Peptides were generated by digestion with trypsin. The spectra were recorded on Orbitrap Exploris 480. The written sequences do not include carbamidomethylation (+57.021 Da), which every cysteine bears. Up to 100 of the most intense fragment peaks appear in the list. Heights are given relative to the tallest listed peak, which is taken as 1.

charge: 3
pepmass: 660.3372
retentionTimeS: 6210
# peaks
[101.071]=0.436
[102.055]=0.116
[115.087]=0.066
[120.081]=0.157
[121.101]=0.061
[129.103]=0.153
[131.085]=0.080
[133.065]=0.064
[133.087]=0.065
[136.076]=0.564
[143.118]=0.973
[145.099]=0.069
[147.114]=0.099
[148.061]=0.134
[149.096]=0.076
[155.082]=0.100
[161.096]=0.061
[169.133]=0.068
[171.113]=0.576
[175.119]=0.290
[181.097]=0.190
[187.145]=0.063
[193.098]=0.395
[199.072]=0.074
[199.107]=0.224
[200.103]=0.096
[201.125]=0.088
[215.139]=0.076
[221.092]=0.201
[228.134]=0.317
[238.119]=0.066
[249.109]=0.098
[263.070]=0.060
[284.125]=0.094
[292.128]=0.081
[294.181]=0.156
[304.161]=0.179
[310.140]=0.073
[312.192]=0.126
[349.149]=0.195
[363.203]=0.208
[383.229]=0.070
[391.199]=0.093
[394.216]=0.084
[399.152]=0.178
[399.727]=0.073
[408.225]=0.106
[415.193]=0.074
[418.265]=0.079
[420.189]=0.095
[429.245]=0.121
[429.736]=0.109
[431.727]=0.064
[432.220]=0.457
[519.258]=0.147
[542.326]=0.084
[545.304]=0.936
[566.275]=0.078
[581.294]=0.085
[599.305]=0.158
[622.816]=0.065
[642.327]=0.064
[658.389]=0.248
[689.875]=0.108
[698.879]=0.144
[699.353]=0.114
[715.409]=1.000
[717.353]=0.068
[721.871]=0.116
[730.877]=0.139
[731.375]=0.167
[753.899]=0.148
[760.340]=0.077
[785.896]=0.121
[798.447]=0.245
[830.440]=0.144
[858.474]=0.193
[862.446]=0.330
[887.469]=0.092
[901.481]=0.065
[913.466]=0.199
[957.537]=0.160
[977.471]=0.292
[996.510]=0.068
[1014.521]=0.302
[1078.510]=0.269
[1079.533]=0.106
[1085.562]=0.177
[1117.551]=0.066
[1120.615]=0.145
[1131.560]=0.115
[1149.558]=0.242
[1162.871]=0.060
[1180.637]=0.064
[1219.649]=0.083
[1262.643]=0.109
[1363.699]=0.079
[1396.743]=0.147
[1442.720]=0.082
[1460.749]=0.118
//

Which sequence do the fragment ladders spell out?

Precursor: m/z 660.3372; charge: 3+; neutral mass: 1977.990 Da.

y fragments, read from the C-terminus, starting with one water and one proton (19.018):
y1 175.119: +156.101 = R
y2 304.161: +129.042 = E
y3 432.220: +128.059 = Q
y4 545.304: +113.084 = L/I
y5 658.389: +113.085 = L/I
y6 715.409: +57.020 = G
y7 862.446: +147.037 = M(+15.99)
y8 977.471: +115.025 = D
y10 1149.558: +172.087 = a gap consistent with A + T
y11 1262.643: +113.085 = L/I
y12 1363.699: +101.056 = T
y13 1460.749: +97.050 = P
Final y -> MH+: 518.25 = a gap of unknown composition

Stepping through the b ions from the N-terminus, beginning from a proton (1.007):
b2 171.113: +170.106 = a gap consistent with A + V, or G + L/I
b3 228.134: +57.021 = G
b4 391.199: +163.065 = Y
b5 519.258: +128.059 = Q
b7 717.353: +198.095 = a gap consistent with P + T
b8 830.440: +113.087 = L/I
b9 901.481: +71.041 = A
b11 1117.551: +216.070 = a gap consistent with D + T, or E + S

Across the two ladders, b 901.481 to the complement of y 977.471: 101.05 = T

That gives [170.106]GYQPTLATDM[Oxidation]GLLQER; these steps do not settle the rest. Each L may be isoleucine.

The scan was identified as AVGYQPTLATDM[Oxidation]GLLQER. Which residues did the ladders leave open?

The gap of 170.106 is AV, calculated 170.106.
The whole peptide comes to 1977.983 Da, against 1977.990 measured.

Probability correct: 99%
Assignments:
ion	m/z
imm. Q	101.07
imm. E	102.06
imm. Y	136.08
a2	143.12
b2	171.11
y1	175.12
internal-PT-H2O	181.10
internal-TL-CO	187.15
internal-GY-CO	193.10
internal-PT	199.11
internal-TL	215.14
internal-GY	221.09
b3	228.13
internal-DM[Oxidation]	263.07
internal-YQ	292.13
internal-PTL-H2O	294.18
y2	304.16
internal-PTL	312.19
internal-GYQ	349.15
a4	363.20
internal-PTLA	383.23
b4	391.20
y7-CH4SO++	399.73
y3-NH3	415.19
y7++	431.73
y3	432.22
b5	519.26
y4	545.30
y10-H2O++	566.28
internal-PTLATD	599.31
y11-H2O++	622.82
y5	658.39
y13-CH4SO++	698.88
b7-H2O	699.35
y6	715.41
b7	717.35
y13-H2O++	721.87
y13++	730.88
y13++ isotope	731.38
y14-H2O++	785.90
y7-CH4SO	798.45
b8	830.44
y7	862.45
b9	901.48
y8	977.47
y9-CH4SO	1014.52
y10-CH4SO	1085.56
b11	1117.55
y10	1149.56
y11	1262.64
y12	1363.70
y13-CH4SO	1396.74
y13-H2O	1442.72
y13	1460.75